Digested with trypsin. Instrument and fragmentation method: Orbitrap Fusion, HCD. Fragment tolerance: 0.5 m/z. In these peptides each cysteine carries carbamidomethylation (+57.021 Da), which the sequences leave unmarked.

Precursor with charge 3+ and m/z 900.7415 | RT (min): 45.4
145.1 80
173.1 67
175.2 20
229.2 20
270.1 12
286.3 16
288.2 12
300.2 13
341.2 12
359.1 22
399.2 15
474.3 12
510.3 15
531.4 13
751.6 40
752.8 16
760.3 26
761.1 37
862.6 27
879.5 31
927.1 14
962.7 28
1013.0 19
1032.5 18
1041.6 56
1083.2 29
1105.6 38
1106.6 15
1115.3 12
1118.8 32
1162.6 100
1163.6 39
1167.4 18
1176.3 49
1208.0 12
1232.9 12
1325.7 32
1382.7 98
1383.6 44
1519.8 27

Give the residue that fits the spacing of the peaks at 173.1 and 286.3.
The distance between the peaks is 113.2, which fits the residue mass of leucine or isoleucine (L/I), 113.1.

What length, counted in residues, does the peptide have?
25 residues long.

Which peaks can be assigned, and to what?
| m/z | ion |
|---|---|
| 175.2 | y1 |
| 288.2 | y2 |
| 474.3 | y3 |
| 531.4 | y4 |
| 751.6 | y6 |
| 879.5 | y7 |
| 1105.6 | y9 |
| 1162.6 | y10 |
| 1325.7 | y11 |
| 1382.7 | y12 |
| 1519.8 | y13 |
| 760.3 | y13^2 |
| 862.6 | y15^2 |
| 927.1 | y16^2 |
| 962.7 | y17^2 |
| 1013.0 | y18^2 |
| 1041.6 | y19^2 |
| 1115.3 | y20^2 |
| 1208.0 | y22^2 |
| 173.1 | b2 |
| 286.3 | b3 |
| 270.1 | y2-18 |
| 1032.5 | y19-18^2 |
| 145.1 | a2 |
| 752.8 | y6 iso1 |
| 1106.6 | y9 iso1 |
| 1163.6 | y10 iso1 |
| 1383.6 | y12 iso1 |

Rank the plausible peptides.
TAIDAM(ox)GTAEGFHGYGPEQGYGWLR
Confidence: secure
Next best: none